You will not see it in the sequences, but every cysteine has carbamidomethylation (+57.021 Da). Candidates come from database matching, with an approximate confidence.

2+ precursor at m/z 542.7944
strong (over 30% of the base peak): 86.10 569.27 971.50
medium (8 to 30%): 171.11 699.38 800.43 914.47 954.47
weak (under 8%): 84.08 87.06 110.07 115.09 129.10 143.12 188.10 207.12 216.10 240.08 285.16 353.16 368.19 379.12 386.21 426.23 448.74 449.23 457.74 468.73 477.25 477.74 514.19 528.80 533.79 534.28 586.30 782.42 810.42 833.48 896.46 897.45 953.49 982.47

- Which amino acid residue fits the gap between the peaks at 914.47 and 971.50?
  A residue mass of 57.02, that of glycine (G), matches the observed gap of 57.03.

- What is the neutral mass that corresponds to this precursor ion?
  By the relation M = (m/z − 1.00728) × 2, M is 1083.574 Da.

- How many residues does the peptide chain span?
  The peptide has 9 residues.

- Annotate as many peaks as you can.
  imm(L/I) (86.10) | y8 (971.50) | y7 (914.47) | y6 (800.43) | y8-NH3 (954.47) | b2 (171.11) | a2 (143.12) | b8 (953.49) | imm(N) (87.06) | y7-NH3 (897.45) | y7-NH3 2+ (449.23) | b3 (285.16) | y8-NH3 2+ (477.74) | y7-H2O 2+ (448.74) | b8 2+ (477.25) | y7-H2O (896.46) | prec-H2O 2+ (533.79) | b8-NH3 2+ (468.73) | prec-NH3 2+ (534.28) | y6-H2O (782.42) | imm(K-NH3) (84.08) | y7 2+ (457.74)

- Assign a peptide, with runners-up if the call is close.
  IGNIS(ph)KLFL
Posterior probability: 0.95
Next best: none close

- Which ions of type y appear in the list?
  y6, y7 and y8.